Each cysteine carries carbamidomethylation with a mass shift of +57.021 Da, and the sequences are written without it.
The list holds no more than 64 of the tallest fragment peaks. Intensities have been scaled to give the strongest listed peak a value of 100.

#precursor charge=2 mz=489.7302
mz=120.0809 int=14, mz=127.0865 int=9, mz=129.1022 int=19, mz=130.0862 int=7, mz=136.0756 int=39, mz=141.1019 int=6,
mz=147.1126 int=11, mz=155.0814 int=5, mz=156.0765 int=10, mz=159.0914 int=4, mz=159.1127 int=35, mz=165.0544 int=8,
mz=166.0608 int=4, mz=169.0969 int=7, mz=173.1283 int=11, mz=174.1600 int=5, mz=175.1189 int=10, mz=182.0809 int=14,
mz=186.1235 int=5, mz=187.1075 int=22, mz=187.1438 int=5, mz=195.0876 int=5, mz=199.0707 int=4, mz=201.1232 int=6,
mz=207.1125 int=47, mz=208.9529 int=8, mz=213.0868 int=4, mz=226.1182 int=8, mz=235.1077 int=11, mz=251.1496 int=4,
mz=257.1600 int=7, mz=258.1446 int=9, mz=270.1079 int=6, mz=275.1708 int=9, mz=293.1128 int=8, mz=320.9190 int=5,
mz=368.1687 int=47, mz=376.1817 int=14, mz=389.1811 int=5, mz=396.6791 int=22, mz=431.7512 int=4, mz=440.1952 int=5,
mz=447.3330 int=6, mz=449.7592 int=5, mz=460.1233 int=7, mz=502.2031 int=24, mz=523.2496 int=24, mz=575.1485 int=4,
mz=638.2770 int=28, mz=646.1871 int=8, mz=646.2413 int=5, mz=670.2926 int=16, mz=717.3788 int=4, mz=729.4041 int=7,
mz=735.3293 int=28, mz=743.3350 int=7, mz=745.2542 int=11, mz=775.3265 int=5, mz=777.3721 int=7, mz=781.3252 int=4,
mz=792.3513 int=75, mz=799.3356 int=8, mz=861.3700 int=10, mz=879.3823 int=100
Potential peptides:
1. VSGPDFNDK 0.99
Modified residues: none
Molecular formula: C42H63N11O16
Error: +0.4 ppm
Intensity explained: 57%
Bonds covered: 7 of 8
From protein: Beta-mannosyltransferase 3 (BMT3, Q5A846)
Location: 356-364
Precursor neutral mass: 977.446 Da
Peak identities: 147.1126 (y(1)), 376.1817 (y(3)), 523.2496 (y(4)), 638.2770 (y(5)), 735.3293 (y(6)), 368.1687 (y(6) 2+), 792.3513 (y(7)), 396.6791 (y(7) 2+), 879.3823 (y(8)), 440.1952 (y(8) 2+), 187.1075 (b(2)), 129.1022 (y(1)-H2O), 130.0862 (y(1)-NH3), 775.3265 (y(7)-NH3), 861.3700 (y(8)-H2O), 169.0969 (b(2)-H2O), 226.1182 (b(3)-H2O), 159.1127 (a(2)), 127.0865 (internal-GP-CO), 155.0814 (internal-GP), 213.0868 (internal-PD), 270.1079 (internal-GPD), 120.0809 (immonium F)

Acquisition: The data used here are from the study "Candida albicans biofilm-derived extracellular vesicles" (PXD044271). Sample origin: Candida albicans. Sample details: strain: SC5314; material: biofilm-derived extracellular vesicles; medium: RPMI 1640 with HEPES; time: 48 h biofilm growth. Proteins were cut into peptides with trypsin. The spectra were recorded on Q Exactive HF.